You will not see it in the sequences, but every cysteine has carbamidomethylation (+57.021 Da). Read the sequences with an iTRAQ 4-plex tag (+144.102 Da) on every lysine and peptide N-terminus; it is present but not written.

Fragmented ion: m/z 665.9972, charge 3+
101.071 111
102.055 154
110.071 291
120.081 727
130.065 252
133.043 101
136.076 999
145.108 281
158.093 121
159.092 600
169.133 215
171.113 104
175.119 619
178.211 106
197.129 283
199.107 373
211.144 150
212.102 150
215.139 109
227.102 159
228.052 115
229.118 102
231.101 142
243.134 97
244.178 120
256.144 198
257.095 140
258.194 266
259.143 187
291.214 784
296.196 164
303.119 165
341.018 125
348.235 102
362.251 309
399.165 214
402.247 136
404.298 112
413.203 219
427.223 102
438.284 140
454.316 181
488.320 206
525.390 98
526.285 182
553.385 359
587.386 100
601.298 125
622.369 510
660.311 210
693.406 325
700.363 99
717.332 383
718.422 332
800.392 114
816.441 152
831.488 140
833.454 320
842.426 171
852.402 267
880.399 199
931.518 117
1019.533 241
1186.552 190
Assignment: VWDDGYPWDMVVLTR
Reliability: high
PTMs: only the fixed ones
Chemical formula: C90[13C]3H134N21[15N]O25S
Intensity explained: 36%
Bond coverage: 10 of 14
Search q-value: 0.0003
From protein: Flavin-containing monooxygenase 3 (Fmo3, P97501)
Residues the ladder does not order: W2-D4, V12-T14
Peak identities:
101.071 111 unknown
102.055 154 unknown
110.071 291 unknown
120.081 727 unknown
130.065 252 unknown
133.043 101 unknown
136.076 999 Y immonium
145.108 281 whole tag
158.093 121 y1-NH3
159.092 600 W immonium
169.133 215 unknown
171.113 104 unknown
175.119 619 y1
178.211 106 unknown
197.129 283 unknown
199.107 373 unknown
211.144 150 unknown
212.102 150 unknown
215.139 109 unknown
227.102 159 unknown
228.052 115 unknown
229.118 102 unknown
231.101 142 unknown
243.134 97 unknown
244.178 120 b1
256.144 198 unknown
257.095 140 unknown
258.194 266 unknown
259.143 187 y2-NH3
291.214 784 unknown
296.196 164 unknown
303.119 165 unknown
341.018 125 unknown
348.235 102 unknown
362.251 309 unknown
399.165 214 int. PWD
402.247 136 unknown
404.298 112 unknown
413.203 219 unknown
427.223 102 unknown
438.284 140 unknown
454.316 181 unknown
488.320 206 y4
525.390 98 unknown
526.285 182 unknown
553.385 359 unknown
587.386 100 y5
601.298 125 unknown
622.369 510 unknown
660.311 210 b4
693.406 325 unknown
700.363 99 unknown
717.332 383 b5
718.422 332 y6
800.392 114 unknown
816.441 152 unknown
831.488 140 unknown
833.454 320 y7
842.426 171 unknown
852.402 267 a6
880.399 199 b6
931.518 117 unknown
1019.533 241 y8
1186.552 190 unknown

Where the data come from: The sample was sourced from Mus musculus. Recorded for this sample: material: sperm; itraq mix: Cmtm4 knockout and wild type. The protein sample was treated with trypsin for digestion. Measurements were performed with Q Exactive as the instrument.